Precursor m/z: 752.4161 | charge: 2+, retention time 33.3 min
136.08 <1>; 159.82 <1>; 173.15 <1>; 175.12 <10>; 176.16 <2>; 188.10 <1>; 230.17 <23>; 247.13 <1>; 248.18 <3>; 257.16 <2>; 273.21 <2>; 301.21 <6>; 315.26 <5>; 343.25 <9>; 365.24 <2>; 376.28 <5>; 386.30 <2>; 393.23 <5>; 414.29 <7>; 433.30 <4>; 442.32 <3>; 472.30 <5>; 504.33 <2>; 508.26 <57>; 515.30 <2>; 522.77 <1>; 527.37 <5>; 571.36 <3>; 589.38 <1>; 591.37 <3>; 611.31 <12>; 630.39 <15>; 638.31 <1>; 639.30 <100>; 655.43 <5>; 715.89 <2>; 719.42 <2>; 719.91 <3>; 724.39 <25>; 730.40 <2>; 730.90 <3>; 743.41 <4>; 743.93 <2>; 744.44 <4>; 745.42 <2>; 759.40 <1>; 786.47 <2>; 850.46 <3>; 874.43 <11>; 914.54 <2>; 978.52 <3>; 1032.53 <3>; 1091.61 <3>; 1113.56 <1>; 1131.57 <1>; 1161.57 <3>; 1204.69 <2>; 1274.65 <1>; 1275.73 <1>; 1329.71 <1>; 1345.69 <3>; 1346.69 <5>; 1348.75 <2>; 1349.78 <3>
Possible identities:
1. [TMT6plex]-IEGTEDLGSVVR (high, 99%)
Modifications: a TMT 6/10/11-plex tag on the N-terminus | Formula: C61[13C]4H111N16[15N]O23 | Mass error: +2.2 ppm | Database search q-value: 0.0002 | From protein: F-type H+-transporting ATPase subunit gamma (DQK91_17070, A0A6P1ZCM6) | Taxon: Oceanidesulfovibrio marinus
Assignments: [(175.12, "y(1)"), (630.39, "y(6)"), (745.42, "y(7)"), (1032.53, "y(10)"), (1161.57, "y(11)"), (343.25, "b(1)"), (472.30, "b(2)"), (759.40, "b(5)"), (874.43, "b(6)"), (1131.57, "b(9)"), (1329.71, "b(11)"), (257.16, "y(2)-NH3"), (508.26, "y(10)-NH3²⁺"), (1113.56, "b(9)-H2O"), (315.26, "a(1)"), (743.41, "parent-H2O²⁺"), (230.17, "whole tag")]
Looks chimeric with: [TMT6plex]-AILQMQSAGK[TMT6plex]/2 at m/z 752.95, with y(1) 376.28, b(2) 414.29, y(2) 433.30, y(3) 504.33, b(3) 527.37, y(4) 591.37, b(4) 655.43, y(5) 719.42, b(5) 786.47, y(6) 850.46, b(6) 914.54, y(7) 978.52, y(8) 1091.61, y(9) 1204.69

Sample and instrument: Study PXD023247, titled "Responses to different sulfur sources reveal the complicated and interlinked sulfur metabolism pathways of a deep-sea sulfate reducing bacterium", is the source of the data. The origin of the sample is Oceanidesulfovibrio marinus. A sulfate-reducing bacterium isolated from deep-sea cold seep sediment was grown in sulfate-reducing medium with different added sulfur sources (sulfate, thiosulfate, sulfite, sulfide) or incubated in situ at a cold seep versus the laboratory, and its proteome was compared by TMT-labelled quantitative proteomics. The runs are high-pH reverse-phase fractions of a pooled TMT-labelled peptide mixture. Digestion protease: trypsin. The instrument was Q Exactive Plus, and the fragmentation method was HCD.